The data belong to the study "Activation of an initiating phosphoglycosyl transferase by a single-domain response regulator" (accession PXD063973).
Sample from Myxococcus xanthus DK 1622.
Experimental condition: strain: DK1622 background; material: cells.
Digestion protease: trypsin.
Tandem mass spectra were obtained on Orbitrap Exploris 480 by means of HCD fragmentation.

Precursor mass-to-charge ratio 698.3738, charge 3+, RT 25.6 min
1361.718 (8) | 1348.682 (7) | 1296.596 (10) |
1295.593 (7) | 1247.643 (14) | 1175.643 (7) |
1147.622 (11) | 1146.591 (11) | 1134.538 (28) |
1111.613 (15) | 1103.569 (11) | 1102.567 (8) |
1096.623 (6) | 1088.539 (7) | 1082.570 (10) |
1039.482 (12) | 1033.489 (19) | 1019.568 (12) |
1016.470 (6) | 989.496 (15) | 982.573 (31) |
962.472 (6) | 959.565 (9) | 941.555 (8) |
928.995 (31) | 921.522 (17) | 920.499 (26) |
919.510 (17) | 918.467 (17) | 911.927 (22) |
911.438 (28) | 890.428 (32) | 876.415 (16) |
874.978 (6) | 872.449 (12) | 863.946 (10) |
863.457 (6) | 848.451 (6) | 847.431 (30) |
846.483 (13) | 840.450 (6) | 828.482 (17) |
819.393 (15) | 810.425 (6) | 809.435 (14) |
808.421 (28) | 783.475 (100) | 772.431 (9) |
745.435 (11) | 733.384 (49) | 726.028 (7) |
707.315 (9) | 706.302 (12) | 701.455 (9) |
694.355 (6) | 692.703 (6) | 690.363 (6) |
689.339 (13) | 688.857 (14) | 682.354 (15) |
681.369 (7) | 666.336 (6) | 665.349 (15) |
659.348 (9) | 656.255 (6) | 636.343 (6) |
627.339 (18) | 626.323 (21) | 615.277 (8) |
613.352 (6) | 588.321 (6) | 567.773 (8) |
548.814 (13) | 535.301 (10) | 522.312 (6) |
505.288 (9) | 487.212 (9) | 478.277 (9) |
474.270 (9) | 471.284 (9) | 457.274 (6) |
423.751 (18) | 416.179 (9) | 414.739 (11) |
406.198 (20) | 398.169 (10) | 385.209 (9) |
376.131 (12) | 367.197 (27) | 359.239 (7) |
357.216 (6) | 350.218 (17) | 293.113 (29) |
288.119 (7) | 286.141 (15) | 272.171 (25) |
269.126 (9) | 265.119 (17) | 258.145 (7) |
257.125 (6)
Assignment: VHIQGPLTLTDANPMAMKR
Confidence in the match: 99%
Could also be: none
Formula: C90H153N27O26S2
Precursor mass error: +3.5 ppm
Cleavages seen: 14 of 18
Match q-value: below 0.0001
Residues whose order the peaks leave open: P6-L7, A16-R19
Explained peaks:
288.12  internal TDA
350.22  b3
367.20  y6²⁺
398.17  internal DANP
414.74  b8-H2O²⁺
423.75  b8²⁺
471.28  b9-H2O²⁺
478.28  b4
505.29  y4
535.30  b5
567.77  y10²⁺
588.32  b11²⁺
636.34  y5
665.35  y18³⁺
666.34  y12-NH3²⁺
692.70  p-NH3³⁺
733.38  y6
745.44  b7
808.42  y15²⁺
828.48  b8-H2O
846.48  b8
847.43  y7
863.46  y16-H2O²⁺
863.95  y16-NH3²⁺
872.45  y16²⁺
918.47  y8
929.00  y17²⁺
941.56  b9-H2O
959.57  b9
1016.47  y9-NH3
1033.49  y9
1134.54  y10
1175.64  b11
1247.64  y11
1348.68  y12
Probable co-eluting peptide: GASAEAQPVLDALR/2 at m/z 699.37, with y3 359.24, b5 416.18, y4 474.27, b6 487.21, b7 615.28, y7 783.48, y9 982.57, y10 1111.61